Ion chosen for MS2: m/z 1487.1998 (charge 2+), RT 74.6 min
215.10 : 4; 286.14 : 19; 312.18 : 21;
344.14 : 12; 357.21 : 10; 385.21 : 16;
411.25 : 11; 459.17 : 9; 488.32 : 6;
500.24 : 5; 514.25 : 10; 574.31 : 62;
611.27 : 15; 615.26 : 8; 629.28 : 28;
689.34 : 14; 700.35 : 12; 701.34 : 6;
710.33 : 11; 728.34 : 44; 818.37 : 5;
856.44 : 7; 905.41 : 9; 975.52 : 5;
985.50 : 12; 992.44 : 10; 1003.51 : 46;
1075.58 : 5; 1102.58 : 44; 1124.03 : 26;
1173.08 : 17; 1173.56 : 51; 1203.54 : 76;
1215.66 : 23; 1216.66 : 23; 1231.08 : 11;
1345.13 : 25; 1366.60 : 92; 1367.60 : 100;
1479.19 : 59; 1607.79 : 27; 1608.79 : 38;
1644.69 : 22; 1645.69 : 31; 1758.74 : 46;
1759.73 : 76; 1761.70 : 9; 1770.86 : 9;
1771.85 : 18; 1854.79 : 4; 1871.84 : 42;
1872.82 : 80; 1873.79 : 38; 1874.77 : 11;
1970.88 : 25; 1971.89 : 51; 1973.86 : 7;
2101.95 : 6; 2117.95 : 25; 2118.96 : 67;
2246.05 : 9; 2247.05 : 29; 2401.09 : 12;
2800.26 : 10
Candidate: GLDVEDVKFVINYDYPNSSEDYVHR (99%)
Chemical formula: C133H193N33O45
Theoretical neutral mass: 2972.3828 Da
Precursor mass error: +0.7 ppm
Intensity explained: 68%
Bonds covered: 19 of 24
Source protein: Probable ATP-dependent RNA helicase DDX17 (Ddx17, Q501J6)
Protein positions: 402-426
Observed mass: 2972.385 Da
Matched peaks: 215.10 -> internal DV | 286.14 -> b3 | 312.18 -> y2 | 344.14 -> internal DVE | 357.21 -> a4 | 385.21 -> b4 | 411.25 -> y3 | 459.17 -> internal DVED | 488.32 -> internal KFVI | 514.25 -> b5 | 574.31 -> y4 | 611.27 -> b6-H2O | 629.28 -> b6 | 689.34 -> y5 | 700.35 -> a7 | 710.33 -> b7-H2O | 728.34 -> b7 | 818.37 -> y6 | 856.44 -> b8 | 905.41 -> y7 | 975.52 -> a9 | 985.50 -> b9-H2O | 992.44 -> y8 | 1003.51 -> b9 | 1102.58 -> b10 | 1203.54 -> y10 | 1215.66 -> b11 | 1216.66 -> b11 isotope | 1366.60 -> y11 | 1367.60 -> y11 isotope | 1607.79 -> b14 | 1608.79 -> b14 isotope | 1644.69 -> y13 | 1645.69 -> y13 isotope | 1758.74 -> y14 | 1759.73 -> y14 isotope | 1770.86 -> b15 | 1771.85 -> b15 isotope | 1854.79 -> y15-NH3 | 1970.88 -> y16 | 1971.89 -> y16 isotope | 2117.95 -> y17 | 2246.05 -> y18

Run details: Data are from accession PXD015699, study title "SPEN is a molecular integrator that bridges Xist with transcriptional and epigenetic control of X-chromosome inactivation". Sampled organism(s): Mus musculus. Experimental condition: material: nuclear extract; extract: GFP-trap immunoprecipitate. Digestion was done with trypsin. The measurements used Q Exactive HF-X as the mass spectrometer and HCD for fragmentation.